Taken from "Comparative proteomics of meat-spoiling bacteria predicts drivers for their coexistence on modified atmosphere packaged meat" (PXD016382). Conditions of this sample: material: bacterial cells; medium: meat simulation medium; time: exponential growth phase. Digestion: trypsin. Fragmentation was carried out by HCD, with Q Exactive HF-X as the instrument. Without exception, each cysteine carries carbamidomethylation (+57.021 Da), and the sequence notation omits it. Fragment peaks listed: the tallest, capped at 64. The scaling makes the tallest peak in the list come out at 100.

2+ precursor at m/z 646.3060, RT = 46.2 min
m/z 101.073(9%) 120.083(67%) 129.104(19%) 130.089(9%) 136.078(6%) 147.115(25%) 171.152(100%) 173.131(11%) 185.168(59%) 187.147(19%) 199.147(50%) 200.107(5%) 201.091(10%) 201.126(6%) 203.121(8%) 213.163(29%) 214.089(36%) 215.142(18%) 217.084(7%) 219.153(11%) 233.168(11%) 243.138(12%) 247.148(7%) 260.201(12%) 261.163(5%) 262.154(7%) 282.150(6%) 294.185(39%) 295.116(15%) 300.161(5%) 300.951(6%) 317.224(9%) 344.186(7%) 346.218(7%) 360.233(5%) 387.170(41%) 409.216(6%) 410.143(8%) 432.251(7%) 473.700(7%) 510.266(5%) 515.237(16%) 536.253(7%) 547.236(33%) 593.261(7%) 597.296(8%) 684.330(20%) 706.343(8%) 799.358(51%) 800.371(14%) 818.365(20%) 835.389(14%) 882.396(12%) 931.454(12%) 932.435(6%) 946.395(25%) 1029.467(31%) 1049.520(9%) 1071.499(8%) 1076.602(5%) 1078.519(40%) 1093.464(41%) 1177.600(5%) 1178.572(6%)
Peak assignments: y1+ +K (147.115), y2+ +F (294.185), y3+ +D (409.216), y4+ +T (510.266), y5+ +S (597.296), y6+ +S (684.330), y7+ +D (799.358), y8+ +M[Oxidation] (946.395), y8++ (473.700), y9+ +F (1093.464), y9++ (547.236), b2+ +VV (199.147), b3+ +F (346.218), y1-H2O+ (129.104), y1-NH3+ (130.089), y8-CH4SO+ (882.396), y9-CH4SO+ (1029.467), y9-CH4SO++ (515.237), a2+ (171.152), internal-TD (217.084), internal-VF-CO (219.153), internal-VF (247.148), internal-FM[Oxidation] (295.116), internal-FM[Oxidation]D (410.143), imm(F) (120.083)
Assignment: VVFM[Oxidation]DSSTDFK (secure)
Mods: oxidation on M4 | Molecular formula: C57H86N12O20S | Calculated monoisotopic mass: 1290.5802 Da | Matched intensity: 55% | Cleavages seen: 9 of 10 | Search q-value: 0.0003 | From protein: Large ribosomal subunit protein bL31B (rpmE2, A0A1D2LJ72) | Residues whose order the peaks leave open: none